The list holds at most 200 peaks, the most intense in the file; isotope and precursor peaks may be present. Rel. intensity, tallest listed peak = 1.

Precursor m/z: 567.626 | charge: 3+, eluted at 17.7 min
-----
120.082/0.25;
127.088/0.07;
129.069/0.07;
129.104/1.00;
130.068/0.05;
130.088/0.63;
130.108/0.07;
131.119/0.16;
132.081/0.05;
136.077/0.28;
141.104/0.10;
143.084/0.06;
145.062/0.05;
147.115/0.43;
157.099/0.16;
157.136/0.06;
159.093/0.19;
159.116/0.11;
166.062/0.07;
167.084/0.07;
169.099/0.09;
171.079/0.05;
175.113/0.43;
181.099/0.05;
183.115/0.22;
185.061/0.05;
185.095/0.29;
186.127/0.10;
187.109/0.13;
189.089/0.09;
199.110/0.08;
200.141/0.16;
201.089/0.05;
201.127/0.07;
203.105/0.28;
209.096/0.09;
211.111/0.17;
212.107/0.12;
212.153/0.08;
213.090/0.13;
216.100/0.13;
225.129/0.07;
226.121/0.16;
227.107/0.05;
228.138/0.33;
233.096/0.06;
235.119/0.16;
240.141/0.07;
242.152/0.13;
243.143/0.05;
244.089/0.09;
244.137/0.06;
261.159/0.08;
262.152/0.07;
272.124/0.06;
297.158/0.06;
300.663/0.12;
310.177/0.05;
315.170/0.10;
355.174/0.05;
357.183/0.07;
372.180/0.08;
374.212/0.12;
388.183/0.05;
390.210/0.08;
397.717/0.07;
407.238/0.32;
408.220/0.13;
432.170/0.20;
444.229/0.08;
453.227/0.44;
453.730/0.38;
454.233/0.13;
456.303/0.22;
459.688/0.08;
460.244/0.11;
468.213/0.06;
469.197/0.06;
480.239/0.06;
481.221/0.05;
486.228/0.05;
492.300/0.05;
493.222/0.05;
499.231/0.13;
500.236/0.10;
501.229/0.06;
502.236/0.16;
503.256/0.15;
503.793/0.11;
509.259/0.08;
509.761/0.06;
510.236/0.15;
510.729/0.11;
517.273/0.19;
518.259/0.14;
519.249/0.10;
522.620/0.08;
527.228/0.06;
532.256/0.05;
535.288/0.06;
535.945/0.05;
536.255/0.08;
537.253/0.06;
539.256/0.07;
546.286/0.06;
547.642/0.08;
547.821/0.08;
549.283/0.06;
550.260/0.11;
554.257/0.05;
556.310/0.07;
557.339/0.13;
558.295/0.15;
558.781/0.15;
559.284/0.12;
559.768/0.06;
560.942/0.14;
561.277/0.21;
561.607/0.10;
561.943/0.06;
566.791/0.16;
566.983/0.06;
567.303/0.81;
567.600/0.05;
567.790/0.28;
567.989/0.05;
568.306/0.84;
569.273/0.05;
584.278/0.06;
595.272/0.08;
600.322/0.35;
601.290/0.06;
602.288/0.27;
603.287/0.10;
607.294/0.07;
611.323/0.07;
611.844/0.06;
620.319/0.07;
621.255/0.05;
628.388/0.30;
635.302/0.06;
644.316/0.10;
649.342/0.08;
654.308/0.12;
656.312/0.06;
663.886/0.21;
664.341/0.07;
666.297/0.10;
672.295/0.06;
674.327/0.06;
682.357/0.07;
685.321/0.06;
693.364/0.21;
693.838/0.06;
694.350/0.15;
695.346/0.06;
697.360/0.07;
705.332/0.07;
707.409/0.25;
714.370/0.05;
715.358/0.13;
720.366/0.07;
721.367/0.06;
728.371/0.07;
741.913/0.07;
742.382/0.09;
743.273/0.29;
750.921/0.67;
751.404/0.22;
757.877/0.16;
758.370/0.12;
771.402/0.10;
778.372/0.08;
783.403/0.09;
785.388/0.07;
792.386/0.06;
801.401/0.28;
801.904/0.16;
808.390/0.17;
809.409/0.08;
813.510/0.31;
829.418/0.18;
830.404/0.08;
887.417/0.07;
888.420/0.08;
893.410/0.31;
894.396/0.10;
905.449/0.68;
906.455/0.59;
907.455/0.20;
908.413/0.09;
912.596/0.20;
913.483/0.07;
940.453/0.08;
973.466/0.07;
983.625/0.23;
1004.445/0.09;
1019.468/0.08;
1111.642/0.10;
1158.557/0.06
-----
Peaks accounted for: 147.115 is y1 +K, 261.159 is y2 +N, 390.210 is y3 +E, 602.288 is y5 +PD, 715.358 is y6 +L, 973.466 is y8 +EE, 1158.557 is y10 +GK, 644.316 is y11^2+ +E, 693.838 is y12^2+ +V, 757.877 is y14^2+ +GA, 801.401 is y15^2+ +S, 187.109 is b2 +VS, 315.170 is b4 +GA, 129.104 is y1-H2O, 130.088 is y1-NH3, 584.278 is y5-H2O, 697.360 is y6-H2O, 635.302 is y11-H2O^2+, 720.366 is y13-H2O^2+, 792.386 is y15-H2O^2+, 169.099 is b2-H2O, 226.121 is b3-H2O, 297.158 is b4-H2O, 159.116 is a2, 130.108 is y1-H2O iso1, 603.287 is y5 iso1, 801.904 is y15^2+ iso1
Interpretation: VSGAVEGKEELPDENK 0.90
Modifications: none
Formula: C71H117N19O29
Monoisotopic mass: 1699.8265 Da
Intensity explained: 17%
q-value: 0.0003
Protein: Caveolae-associated protein 2 (CAVIN2, O95810)
Position in protein: 176-191
Specificity: one end was not made by the enzyme

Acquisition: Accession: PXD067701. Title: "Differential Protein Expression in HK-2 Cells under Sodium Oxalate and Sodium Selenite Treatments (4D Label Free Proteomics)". Taxonomy: Homo sapiens. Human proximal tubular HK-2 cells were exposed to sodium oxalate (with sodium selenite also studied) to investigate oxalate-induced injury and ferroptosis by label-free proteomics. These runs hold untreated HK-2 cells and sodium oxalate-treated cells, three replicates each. Recorded for this sample: strain: HK-2; material: cells; treatment: sodium oxalate. The proteins were cleaved with trypsin. Recorded with HCD fragmentation (instrument: Q Exactive).